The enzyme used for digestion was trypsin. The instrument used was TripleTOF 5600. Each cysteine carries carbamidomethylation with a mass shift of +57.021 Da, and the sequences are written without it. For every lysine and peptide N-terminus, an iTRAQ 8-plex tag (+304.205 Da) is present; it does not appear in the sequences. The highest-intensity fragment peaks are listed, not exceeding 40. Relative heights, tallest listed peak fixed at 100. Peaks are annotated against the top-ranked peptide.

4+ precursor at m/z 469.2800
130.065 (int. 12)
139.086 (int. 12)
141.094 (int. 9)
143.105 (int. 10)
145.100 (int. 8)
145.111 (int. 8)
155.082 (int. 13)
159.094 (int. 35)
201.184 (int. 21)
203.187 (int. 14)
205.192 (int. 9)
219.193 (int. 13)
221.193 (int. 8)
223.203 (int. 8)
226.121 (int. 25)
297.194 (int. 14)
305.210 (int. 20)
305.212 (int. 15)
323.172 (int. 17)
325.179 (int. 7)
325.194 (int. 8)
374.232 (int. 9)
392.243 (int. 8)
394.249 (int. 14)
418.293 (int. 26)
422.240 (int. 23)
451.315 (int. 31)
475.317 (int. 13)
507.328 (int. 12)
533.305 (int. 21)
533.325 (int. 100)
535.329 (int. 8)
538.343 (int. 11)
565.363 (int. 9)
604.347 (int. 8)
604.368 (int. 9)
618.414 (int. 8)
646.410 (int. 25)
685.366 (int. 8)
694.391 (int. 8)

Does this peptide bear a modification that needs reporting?
No modification to report.

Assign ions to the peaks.
y1 = 451.32, y2 = 565.36, y3 = 694.39, b1 = 418.29, b2 = 533.33, b3 = 646.41, a3 = 618.41, int PPGA = 323.17, int PPGAV = 422.24, cleaved tag = 305.21

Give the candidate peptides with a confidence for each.
IDIPPGAVLENK, probability 90% or LDQKSEGGK, probability 10%

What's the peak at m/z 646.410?
Identity of m/z 646.410: b3 - the first 3 residues (IDI), charge 1+.

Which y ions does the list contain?
y1, y2 and y3.

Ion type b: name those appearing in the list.
b1, b2 and b3.